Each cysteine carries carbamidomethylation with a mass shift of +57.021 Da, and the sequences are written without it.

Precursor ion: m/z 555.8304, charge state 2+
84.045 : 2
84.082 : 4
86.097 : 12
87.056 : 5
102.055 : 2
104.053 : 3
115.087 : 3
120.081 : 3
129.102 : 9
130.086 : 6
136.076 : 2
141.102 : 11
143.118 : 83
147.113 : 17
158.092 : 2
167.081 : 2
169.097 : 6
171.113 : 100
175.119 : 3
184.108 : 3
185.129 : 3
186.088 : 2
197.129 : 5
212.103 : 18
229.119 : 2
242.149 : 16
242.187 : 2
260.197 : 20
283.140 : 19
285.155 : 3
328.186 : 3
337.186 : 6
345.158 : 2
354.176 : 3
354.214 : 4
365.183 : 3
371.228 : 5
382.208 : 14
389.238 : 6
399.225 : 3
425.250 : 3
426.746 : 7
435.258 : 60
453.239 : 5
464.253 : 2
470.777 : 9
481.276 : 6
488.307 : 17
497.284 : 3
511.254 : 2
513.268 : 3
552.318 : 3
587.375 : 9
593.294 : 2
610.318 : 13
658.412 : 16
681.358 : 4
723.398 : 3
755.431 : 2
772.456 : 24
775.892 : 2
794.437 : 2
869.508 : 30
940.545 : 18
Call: AVAPNAVVEIK
Estimated confidence: 99%
Mods: none; Molecular formula: C50H87N13O15; Monoisotopic mass: 1109.6445 Da; Precursor mass error: +1.6 ppm; Share of listed intensity explained: 89%; Backbone bonds with an ion: 9 of 10; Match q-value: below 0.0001; From protein: 2-dehydro-3-deoxyphosphooctonate aldolase (kdsA, B8H5A9); Organism: Caulobacter vibrioides; Order not shown by the fragments: A1-V2
Explained peaks: 171.113 is b2, 143.118 is a2, 435.258 is y8^2+, 869.508 is y8, 772.456 is y7, 260.197 is y2, 283.140 is internal APN, 940.545 is y9, 212.103 is internal PN, 147.113 is y1, 488.307 is y4, 658.412 is y6, 242.149 is b3, 382.208 is internal VAPN, 610.318 is internal PNAVVE, 86.097 is imm(L/I), 141.102 is internal AP-CO, 129.102 is y1-H2O, 587.375 is y5, 470.777 is y9^2+, 426.746 is y8-NH3^2+, 389.238 is y3, 169.097 is internal AP, 130.086 is y1-NH3, 481.276 is internal PNAVV, 87.056 is imm(N), 371.228 is y3-H2O, 84.082 is imm(K-NH3), 399.225 is internal AVVE, 354.176 is internal APNA, 184.108 is internal PN-CO, 285.155 is internal NAV, 328.186 is internal VVE, 229.119 is internal VE, 102.055 is imm(E), 186.088 is internal NA, 755.431 is y7-NH3, 242.187 is y2-H2O, 84.045 is imm(E-H2O), 158.092 is internal NA-CO

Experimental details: The sample derives from Caulobacter vibrioides. Sample conditions: strain: NA1000 derivative; material: cells; extract: anti-FLAG co-immunoprecipitation after formaldehyde crosslinking. For digestion, trypsin was used. Acquired on Q Exactive Plus with HCD.